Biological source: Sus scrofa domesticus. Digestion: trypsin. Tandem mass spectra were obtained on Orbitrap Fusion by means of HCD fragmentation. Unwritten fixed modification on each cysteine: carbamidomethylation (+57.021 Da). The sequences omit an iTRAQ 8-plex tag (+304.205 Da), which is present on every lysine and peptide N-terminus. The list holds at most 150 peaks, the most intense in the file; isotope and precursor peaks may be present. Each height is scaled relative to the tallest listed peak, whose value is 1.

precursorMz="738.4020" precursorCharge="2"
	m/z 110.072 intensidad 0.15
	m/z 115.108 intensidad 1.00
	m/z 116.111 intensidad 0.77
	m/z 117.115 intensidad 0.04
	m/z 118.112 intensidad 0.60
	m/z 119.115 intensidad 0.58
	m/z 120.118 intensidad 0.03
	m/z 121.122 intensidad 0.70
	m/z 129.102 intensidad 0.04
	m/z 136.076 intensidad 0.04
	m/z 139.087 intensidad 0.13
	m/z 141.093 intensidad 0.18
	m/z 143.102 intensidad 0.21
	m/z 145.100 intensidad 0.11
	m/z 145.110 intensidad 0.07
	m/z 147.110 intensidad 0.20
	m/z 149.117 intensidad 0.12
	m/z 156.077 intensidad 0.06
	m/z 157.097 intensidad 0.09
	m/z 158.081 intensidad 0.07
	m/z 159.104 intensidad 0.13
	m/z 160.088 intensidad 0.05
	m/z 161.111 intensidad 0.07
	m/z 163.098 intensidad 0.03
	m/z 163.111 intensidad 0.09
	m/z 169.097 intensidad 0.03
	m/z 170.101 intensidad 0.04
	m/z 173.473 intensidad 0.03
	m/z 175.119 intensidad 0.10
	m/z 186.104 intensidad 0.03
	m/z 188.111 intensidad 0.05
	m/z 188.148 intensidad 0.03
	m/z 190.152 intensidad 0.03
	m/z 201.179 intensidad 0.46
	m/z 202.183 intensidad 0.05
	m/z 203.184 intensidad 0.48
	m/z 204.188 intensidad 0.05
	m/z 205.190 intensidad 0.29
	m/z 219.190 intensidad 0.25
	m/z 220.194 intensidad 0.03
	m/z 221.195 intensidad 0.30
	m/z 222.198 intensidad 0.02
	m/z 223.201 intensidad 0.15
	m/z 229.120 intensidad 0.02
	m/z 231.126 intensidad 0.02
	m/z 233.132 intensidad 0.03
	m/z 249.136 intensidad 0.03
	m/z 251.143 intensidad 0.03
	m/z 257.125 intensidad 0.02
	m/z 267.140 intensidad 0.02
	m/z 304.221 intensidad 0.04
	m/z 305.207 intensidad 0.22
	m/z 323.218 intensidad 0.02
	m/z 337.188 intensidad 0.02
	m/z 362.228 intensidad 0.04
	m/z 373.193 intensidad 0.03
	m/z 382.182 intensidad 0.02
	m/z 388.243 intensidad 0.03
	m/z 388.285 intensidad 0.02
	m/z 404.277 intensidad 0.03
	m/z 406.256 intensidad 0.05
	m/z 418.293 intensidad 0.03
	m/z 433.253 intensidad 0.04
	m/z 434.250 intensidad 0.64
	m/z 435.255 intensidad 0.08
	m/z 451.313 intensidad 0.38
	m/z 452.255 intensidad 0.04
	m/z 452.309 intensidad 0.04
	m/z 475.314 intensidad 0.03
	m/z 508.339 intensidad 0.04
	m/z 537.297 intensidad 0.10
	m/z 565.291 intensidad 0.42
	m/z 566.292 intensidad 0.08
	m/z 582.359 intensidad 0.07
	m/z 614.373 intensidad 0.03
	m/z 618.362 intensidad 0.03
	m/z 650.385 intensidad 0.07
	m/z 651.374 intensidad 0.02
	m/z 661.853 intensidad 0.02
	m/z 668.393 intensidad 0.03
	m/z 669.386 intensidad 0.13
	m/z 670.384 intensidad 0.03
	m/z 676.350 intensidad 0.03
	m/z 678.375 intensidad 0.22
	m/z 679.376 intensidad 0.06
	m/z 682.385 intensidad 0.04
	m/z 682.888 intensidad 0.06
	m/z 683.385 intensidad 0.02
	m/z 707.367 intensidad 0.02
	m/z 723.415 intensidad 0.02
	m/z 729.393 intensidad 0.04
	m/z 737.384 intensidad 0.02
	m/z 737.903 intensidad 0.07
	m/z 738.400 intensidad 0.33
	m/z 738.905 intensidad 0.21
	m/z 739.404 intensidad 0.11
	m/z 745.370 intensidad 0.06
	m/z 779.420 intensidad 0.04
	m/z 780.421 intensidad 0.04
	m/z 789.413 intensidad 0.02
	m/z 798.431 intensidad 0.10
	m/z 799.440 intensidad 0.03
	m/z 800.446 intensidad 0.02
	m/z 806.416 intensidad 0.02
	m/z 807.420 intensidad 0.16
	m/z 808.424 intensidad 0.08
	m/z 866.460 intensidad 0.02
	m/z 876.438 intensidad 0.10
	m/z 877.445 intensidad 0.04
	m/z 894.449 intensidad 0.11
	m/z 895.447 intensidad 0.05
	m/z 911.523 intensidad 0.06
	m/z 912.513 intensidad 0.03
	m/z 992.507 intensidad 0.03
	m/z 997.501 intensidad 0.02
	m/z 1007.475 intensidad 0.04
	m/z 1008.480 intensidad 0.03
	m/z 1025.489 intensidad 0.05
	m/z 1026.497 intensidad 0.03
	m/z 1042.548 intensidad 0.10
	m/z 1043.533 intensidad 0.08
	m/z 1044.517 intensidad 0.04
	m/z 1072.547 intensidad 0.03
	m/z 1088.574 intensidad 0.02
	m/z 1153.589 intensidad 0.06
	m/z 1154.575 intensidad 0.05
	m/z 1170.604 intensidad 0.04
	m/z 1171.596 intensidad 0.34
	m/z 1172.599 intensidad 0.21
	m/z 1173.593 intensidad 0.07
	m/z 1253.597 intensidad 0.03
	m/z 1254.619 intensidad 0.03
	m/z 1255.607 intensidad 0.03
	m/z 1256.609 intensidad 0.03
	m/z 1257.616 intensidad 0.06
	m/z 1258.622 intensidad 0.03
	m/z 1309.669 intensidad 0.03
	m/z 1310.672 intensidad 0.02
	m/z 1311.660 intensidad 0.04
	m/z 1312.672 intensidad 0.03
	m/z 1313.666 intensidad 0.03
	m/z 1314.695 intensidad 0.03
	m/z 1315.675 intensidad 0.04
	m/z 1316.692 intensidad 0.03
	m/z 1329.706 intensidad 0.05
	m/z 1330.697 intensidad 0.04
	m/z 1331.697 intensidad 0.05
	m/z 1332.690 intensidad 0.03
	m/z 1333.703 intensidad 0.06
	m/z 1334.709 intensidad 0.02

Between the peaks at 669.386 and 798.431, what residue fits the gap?
They sit 129.045 apart, and that matches glutamate (E) (residue mass 129.043).

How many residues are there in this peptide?
Peptide length = 7 residues.

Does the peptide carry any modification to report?
No, nothing to report.

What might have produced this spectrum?
1. EMIESMK - high, 99%

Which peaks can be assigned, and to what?
y1 (451.313) | y2 (582.359) | y3 (669.386) | y4 (798.431) | y5 (911.523) | y6 (1042.548) | b1 (434.250) | b2 (565.291) | b3 (678.375) | b4 (807.420) | b5 (894.449) | b6 (1025.489) | y3-H2O (651.374) | y4-H2O (780.421) | b4-H2O (789.413) | b5-H2O (876.438) | b6-H2O (1007.475) | a1 (406.256) | a2 (537.297) | a3 (650.385) | a4 (779.420) | a5 (866.460) | precursor-H2O++ (729.393) | precursor++ (738.400) | reporter ion (115.108) | reporter ion (116.111) | reporter ion (117.115) | reporter ion (118.112) | reporter ion (119.115) | reporter ion (120.118) | reporter ion (121.122) | b1 isotope (435.255) | b2 isotope (566.292) | y3 isotope (670.384) | b3 isotope (679.376) | precursor++ isotope (738.905) | precursor++ 2nd isotope (739.404) | y4 isotope (799.440) | y4 2nd isotope (800.446) | b4 isotope (808.424) | b5-H2O isotope (877.445) | b5 isotope (895.447) | b6-H2O isotope (1008.480) | b6 isotope (1026.497)

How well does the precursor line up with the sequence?
The calculated m/z is 738.4065, so the error is -6.1 ppm.

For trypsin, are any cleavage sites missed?
Missed cleavages: none.